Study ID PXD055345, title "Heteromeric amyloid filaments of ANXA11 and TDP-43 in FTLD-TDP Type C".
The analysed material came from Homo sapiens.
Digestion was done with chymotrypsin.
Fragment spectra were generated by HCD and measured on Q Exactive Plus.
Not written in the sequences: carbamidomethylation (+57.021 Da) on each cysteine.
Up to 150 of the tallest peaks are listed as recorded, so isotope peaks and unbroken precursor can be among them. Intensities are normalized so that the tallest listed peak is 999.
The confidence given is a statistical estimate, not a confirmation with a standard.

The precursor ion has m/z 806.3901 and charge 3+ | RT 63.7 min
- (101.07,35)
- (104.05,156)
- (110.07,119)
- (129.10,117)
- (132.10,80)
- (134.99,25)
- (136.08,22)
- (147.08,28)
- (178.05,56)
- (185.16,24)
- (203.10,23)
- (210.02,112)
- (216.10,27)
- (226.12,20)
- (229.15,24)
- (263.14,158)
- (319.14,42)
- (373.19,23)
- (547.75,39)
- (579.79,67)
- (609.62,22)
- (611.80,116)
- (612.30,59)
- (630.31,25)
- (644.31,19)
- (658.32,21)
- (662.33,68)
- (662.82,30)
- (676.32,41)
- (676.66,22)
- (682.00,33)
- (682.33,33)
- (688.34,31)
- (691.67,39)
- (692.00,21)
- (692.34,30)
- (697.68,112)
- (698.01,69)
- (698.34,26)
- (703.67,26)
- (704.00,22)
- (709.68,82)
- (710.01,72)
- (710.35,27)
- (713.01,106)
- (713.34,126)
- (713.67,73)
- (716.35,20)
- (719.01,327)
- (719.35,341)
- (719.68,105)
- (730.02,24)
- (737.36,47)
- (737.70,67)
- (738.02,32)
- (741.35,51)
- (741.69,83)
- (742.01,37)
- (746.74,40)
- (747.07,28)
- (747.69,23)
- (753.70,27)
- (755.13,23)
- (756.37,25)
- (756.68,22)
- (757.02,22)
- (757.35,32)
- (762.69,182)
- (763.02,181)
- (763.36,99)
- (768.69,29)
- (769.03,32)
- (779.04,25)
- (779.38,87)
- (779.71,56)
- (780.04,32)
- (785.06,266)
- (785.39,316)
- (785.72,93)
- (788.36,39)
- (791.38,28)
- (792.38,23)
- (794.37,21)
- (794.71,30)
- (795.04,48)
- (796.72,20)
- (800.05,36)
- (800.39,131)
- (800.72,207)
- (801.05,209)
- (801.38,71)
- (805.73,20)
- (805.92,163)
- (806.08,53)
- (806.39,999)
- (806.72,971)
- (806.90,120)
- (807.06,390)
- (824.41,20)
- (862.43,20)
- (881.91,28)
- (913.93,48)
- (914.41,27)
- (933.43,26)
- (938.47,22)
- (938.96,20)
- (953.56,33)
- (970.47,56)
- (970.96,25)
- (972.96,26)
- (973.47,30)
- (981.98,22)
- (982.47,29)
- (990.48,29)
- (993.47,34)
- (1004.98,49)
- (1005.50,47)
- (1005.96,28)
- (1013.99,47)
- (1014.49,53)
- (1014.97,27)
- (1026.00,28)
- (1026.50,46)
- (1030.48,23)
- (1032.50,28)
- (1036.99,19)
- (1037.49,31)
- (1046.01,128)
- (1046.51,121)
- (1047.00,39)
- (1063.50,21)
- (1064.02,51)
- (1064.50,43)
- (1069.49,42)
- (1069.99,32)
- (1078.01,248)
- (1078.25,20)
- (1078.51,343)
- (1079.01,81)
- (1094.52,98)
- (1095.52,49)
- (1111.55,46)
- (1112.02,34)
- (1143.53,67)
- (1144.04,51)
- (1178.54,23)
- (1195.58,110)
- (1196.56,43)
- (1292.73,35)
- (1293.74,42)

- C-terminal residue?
  Leucine or isoleucine, i.e. L/I.

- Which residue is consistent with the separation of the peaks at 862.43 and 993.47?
  The difference is 131.04, which corresponds to methionine (M), residue mass 131.04.

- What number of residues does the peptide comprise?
  21 residues long.

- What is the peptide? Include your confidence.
  SSSKRM[Oxidation]NTGEKTTMRDLSQML
Reliability: very strong, 99%

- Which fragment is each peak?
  [(101.07, "Q immonium"), (104.05, "M immonium"), (132.10, "y1"), (147.08, "a2"), (263.14, "y2"), (373.19, "y3-H2O"), (547.75, "b10^2+"), (611.80, "b11^2+"), (612.30, "b11^2+ M+1"), (662.33, "b12^2+"), (688.34, "y6-H2O"), (785.06, "prec-CH4SO^3+"), (785.39, "prec-CH4SO^3+ M+1"), (785.72, "prec-CH4SO^3+ M+2"), (800.39, "prec-H2O^3+"), (800.72, "prec-H2O^3+ M+1"), (806.39, "prec^3+"), (806.72, "prec^3+ M+1"), (807.06, "prec^3+ M+2"), (862.43, "y7"), (913.93, "b16^2+"), (970.47, "b17^2+"), (993.47, "y8"), (1004.98, "b18-H2O^2+"), (1005.50, "y17-H2O^2+"), (1005.96, "y17-NH3^2+"), (1013.99, "b18^2+"), (1014.49, "b18^2+ M+1"), (1069.49, "b19-NH3^2+"), (1069.99, "b19-NH3^2+ M+1"), (1078.01, "b19^2+"), (1078.51, "b19^2+ M+1"), (1079.01, "b19^2+ M+2"), (1094.52, "y9"), (1095.52, "y9 M+1"), (1143.53, "b20^2+"), (1178.54, "y10-NH3"), (1195.58, "y10")]